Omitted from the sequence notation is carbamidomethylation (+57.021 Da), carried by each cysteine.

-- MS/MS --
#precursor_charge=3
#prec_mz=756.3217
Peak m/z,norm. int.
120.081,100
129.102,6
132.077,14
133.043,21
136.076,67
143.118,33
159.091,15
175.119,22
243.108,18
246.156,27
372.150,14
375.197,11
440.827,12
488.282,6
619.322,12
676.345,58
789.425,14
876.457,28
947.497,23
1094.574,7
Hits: {"NQESCGSCYSFASLGMLEAR": 0.99}
Mods: only the fixed ones; Elemental formula: C92H143N27O34S3; Mass error: -0.9 ppm; Bonds covered: 12 of 19; From protein: Dipeptidyl peptidase 1 (Ctsc, P80067); Organism: Rattus norvegicus; Precursor neutral mass: 2265.943 Da
Assigned peaks: 120.081: imm. F | 133.043: imm. C(cam) | 136.076: imm. Y | 175.119: y1+ | 243.108: b2+ | 246.156: y2+ | 372.150: b3+ | 375.197: y3+ | 488.282: y4+ | 619.322: y5+ | 676.345: y6+ | 789.425: y7+ | 876.457: y8+ | 947.497: y9+ | 1094.574: y10+

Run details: The biological material was derived from Rattus norvegicus. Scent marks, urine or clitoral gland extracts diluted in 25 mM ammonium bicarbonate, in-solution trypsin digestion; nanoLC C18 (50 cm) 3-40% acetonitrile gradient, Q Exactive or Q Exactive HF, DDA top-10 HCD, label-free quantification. Experimental condition: method: nanoLC-MS/MS, data-dependent acquisition, label-free. Digestion of the proteins employed trypsin.